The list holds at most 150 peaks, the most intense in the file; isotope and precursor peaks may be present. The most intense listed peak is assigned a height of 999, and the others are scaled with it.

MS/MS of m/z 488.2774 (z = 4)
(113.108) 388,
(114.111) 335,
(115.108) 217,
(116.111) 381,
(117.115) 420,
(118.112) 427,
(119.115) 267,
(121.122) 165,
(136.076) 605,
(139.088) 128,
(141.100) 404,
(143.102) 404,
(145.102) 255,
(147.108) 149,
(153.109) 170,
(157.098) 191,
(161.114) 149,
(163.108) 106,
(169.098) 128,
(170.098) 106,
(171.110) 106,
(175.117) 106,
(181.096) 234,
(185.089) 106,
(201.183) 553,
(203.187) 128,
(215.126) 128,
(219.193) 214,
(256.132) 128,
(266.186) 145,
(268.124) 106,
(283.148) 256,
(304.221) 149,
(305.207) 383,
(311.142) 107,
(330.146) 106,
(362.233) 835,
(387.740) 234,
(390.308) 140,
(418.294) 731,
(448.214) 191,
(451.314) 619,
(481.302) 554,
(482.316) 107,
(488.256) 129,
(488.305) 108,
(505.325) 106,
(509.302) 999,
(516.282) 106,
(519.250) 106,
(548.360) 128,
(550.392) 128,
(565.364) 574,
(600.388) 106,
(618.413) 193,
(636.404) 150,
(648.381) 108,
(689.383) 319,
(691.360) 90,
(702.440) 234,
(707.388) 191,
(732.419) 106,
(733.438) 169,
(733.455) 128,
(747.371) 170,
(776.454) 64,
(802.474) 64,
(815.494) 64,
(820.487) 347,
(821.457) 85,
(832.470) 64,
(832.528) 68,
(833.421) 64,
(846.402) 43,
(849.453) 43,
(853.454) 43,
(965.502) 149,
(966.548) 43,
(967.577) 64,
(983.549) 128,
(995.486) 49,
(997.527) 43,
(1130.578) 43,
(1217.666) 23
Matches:
1) (itraq8)-GFPTIYFSPANK(itraq8) (99%)
Chemical formula: C79[13C]14H140N20[15N]2O23 | Calculated mass: 1949.0872 Da | Precursor error: -3.4 ppm | Cleavages seen: 8 of 11 | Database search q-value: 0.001 | Protein: Protein disulfide-isomerase A3 (PDIA3, P30101) | Protein positions: 449-460 | Measured neutral mass: 1949.080 Da | Stretches of unproven order: P3-I5, F7-S8
Interpreted peaks:
reporter ion: 113.108
reporter ion: 114.111
reporter ion: 115.108
reporter ion: 116.111
reporter ion: 117.115
reporter ion: 118.112
reporter ion: 119.115
reporter ion: 121.122
Y immonium: 136.076
b_1: 362.233
y_1: 451.314
a_2: 481.302
b_2: 509.302
y_2: 565.364
y_3: 636.404
b_4-H2O: 689.383
y_4: 733.455
b_5-H2O: 802.474
b_5: 820.487
b_6: 983.549
b_8: 1217.666

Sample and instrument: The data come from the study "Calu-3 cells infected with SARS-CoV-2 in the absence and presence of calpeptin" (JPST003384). The sample analysed here came from Homo sapiens. Sample details: strain: Calu-3; material: cells. Proteolysis: trypsin. The mass spectrometer used for acquisition was TripleTOF 5600.